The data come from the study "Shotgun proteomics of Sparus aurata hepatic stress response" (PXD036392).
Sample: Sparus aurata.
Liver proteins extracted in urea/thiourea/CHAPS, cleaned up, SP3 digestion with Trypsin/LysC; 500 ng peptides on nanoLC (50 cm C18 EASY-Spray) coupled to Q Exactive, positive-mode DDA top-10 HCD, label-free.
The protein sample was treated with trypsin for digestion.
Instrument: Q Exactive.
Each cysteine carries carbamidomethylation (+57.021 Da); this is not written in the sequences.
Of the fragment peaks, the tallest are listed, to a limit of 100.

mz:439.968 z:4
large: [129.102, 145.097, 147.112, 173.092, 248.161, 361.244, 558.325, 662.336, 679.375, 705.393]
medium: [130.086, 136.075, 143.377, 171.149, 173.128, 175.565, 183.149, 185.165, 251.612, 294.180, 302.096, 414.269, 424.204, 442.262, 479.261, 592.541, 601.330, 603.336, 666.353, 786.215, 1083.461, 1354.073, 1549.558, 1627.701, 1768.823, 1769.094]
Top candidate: KFDEGRNTFDGELTK
Estimated confidence: very likely
Modified residues: none
Elemental formula: C76H117N21O27
Calculated mass: 1755.8428 Da
Intensity explained: 31%
Bonds covered: 5 of 14
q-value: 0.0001
Protein match: Protein disulfide-isomerase (P4HB, A0A671TNP4)
Residues: 206-220
Protein's organism: Sparus aurata
Precursor neutral mass: 1755.843 Da
Order not fixed by the main ion series: K1-N7, T8-F9, D10-E12
Peak identities:
- y(1)-H2O, 129.102
- y(1)-NH3, 130.086
- y(1), 147.112
- y(2), 248.161
- internal-DEG, 302.096
- y(3), 361.244
- b(7) 2+, 424.204
- y(6), 662.336